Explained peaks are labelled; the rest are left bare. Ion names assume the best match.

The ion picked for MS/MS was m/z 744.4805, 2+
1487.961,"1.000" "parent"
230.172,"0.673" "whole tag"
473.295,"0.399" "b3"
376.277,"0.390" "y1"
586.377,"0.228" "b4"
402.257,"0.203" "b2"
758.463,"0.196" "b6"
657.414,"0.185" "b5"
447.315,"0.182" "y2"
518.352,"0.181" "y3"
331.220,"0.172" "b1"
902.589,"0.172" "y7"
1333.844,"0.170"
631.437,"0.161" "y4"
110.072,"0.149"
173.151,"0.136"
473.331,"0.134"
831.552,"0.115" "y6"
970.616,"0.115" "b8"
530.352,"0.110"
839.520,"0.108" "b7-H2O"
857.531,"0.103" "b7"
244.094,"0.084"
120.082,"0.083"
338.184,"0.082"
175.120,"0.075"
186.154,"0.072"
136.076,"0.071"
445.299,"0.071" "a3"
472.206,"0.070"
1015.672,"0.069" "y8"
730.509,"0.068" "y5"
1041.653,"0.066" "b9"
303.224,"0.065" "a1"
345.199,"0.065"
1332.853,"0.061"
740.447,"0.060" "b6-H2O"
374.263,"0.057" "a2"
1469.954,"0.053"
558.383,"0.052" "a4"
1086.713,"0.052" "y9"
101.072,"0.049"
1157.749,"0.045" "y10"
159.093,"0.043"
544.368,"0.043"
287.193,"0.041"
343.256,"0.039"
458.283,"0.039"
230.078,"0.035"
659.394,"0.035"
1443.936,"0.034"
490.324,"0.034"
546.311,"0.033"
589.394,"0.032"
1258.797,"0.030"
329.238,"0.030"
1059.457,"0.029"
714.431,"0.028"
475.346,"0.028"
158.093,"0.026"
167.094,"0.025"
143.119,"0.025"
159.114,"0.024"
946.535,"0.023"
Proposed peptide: [TMT6plex]-TAAIATVLAAK[TMT6plex]
Probability: 0.99
Elemental formula: C62[13C]8H124N14[15N]2O18 | Monoisotopic mass: 1486.9489 Da | Precursor error: -1.6 ppm | Matched intensity: 71% | From protein: Elongation factor Tu (tuf1, Q0K5Z9) | Position in protein: 29-39 | Cleavage: one end was not made by the enzyme | Order not fixed by the main ion series: none

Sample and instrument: The sample derives from Cupriavidus necator H16. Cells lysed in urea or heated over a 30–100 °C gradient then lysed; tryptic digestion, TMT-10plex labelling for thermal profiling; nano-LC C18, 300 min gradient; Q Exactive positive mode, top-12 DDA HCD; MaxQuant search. Recorded for this sample: strain: H16; material: cells. enzyme=trypsin. MS/MS acquired on Q Exactive. Peaks come from MaxQuant's processed lists, in which most multiply charged fragments are given as 1+.